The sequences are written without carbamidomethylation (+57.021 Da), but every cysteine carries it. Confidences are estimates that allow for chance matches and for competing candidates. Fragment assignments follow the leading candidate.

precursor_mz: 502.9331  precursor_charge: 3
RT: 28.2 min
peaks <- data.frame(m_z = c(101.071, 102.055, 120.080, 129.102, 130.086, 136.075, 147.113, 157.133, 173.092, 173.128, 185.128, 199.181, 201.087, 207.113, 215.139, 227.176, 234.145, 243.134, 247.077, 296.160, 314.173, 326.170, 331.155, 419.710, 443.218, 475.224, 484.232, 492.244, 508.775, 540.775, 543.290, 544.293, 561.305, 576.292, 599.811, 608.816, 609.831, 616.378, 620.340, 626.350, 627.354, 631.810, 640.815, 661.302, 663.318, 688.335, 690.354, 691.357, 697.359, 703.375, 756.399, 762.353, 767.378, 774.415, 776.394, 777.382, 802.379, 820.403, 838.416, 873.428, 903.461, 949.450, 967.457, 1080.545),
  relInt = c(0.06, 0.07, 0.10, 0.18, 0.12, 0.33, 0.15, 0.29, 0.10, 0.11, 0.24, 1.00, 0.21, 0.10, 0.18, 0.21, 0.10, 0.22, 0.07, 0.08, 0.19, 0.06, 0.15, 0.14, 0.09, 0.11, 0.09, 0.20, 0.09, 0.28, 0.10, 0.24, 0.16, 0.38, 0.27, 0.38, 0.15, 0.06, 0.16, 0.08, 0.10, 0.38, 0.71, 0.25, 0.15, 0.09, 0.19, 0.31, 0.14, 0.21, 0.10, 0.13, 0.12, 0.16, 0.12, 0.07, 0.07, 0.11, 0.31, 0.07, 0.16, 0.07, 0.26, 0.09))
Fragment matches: 102.06 = immonium E, 129.10 = y1-H2O, 130.09 = y1-NH3, 147.11 = y1, 157.13 = AL-CO internal, 173.09 = EA-CO internal, 185.13 = AL internal, 199.18 = a2, 201.09 = EA internal, 215.14 = IE-CO internal, 227.18 = b2, 234.15 = y2, 243.13 = IE internal, 296.16 = IEA-H2O internal, 314.17 = IEA internal, 419.71 = y8++, 443.22 = EALE internal, 475.22 = y5-NH3, 484.23 = y9++, 492.24 = y5, 508.78 = y10-CH4SO++, 540.78 = y10++, 544.29 = y11-CH4SO++, 576.29 = y11++, 608.82 = y12-CH4SO++, 620.34 = y6, 631.81 = y12-H2O++, 640.82 = y12++, 697.36 = y13++, 703.38 = y7-CH4SO, 767.38 = y7, 774.42 = y8-CH4SO, 820.40 = y8-H2O, 838.42 = y8, 903.46 = y9-CH4SO, 949.45 = y9-H2O, 967.46 = y9, 1080.55 = y10
Assignment: LIEALEAM(+15.99)KGSNSK
Estimated confidence: almost certain
Theoretical neutral mass: 1505.7759 Da; Cleavages seen: 11 of 13; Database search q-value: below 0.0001; Observed mass: 1505.777 Da; Residues whose order the peaks leave open: G10-N12

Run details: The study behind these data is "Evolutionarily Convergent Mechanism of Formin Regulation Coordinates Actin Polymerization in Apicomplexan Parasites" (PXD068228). Sample origin: Toxoplasma gondii ME49. Recorded for this sample: strain: ME49; extract: in-gel tryptic digest. The sample was digested using trypsin. Which instrument? Orbitrap Eclipse.